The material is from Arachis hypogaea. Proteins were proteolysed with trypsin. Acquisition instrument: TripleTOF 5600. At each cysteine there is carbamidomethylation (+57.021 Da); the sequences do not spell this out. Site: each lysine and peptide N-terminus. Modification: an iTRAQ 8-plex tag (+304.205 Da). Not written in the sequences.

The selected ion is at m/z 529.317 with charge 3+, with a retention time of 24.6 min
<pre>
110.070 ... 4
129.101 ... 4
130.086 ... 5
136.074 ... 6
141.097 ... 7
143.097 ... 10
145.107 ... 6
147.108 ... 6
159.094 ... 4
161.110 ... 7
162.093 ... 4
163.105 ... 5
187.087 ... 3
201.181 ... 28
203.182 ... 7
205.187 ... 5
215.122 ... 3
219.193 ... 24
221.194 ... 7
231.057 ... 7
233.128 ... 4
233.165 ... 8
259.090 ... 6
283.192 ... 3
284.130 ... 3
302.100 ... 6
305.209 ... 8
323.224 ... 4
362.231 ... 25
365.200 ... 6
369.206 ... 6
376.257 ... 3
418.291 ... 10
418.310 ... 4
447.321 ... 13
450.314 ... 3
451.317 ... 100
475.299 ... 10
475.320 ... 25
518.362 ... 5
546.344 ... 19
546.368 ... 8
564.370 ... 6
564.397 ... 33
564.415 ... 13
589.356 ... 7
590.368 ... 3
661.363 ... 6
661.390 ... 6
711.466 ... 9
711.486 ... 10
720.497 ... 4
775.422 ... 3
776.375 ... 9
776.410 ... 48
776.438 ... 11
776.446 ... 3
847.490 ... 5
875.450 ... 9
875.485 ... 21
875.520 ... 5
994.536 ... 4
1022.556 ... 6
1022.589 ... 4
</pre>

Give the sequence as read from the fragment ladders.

Precursor m/z = 529.317, charge = 3+, neutral mass = 1584.929 Da.

y series, read from the C-terminus, beginning at water plus a proton (19.018):
y1 451.317: +432.299 = K(+304.21)
y2 564.397: +113.080 = L/I
y3 711.466: +147.069 = F
MH+ exceeds the last y ion by 874.47, corresponding to an open gap

From a start of one proton (1.007), the b ions read from the N-terminal end:
b1 362.231: +361.224 = G with the terminal +304.21
b2 475.320: +113.089 = L/I
b3 546.344: +71.024 = A
b4 661.390: +115.046 = a mass that would fit D
b5 776.410: +115.020 = D
b6 875.485: +99.075 = V
b7 1022.556: +147.071 = F
Going from the last b ion to the whole peptide (MH+ minus water): 545.37 = possibly K(+304.21) + L/I (order not shown)

What the steps support is GLA<115.046>DVFLK; they leave the rest open. Mass does not tell L from I, so L stands for either.

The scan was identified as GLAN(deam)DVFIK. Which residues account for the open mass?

Gap 115.046 -> N(deam) (115.027)
Peptide mass: 1584.934 Da (calculated).

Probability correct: 98%
What each peak is: int. AN(deam)D (302.100) | b1 (362.231) | a2 (447.321) | y1 (451.317) | b2 (475.320) | a3 (518.362) | b3 (546.344) | y2 (564.397) | b4 (661.390) | y3 (711.466) | b5 (776.410) | b6 (875.485) | b7 (1022.556) | y6-H2O (1022.589)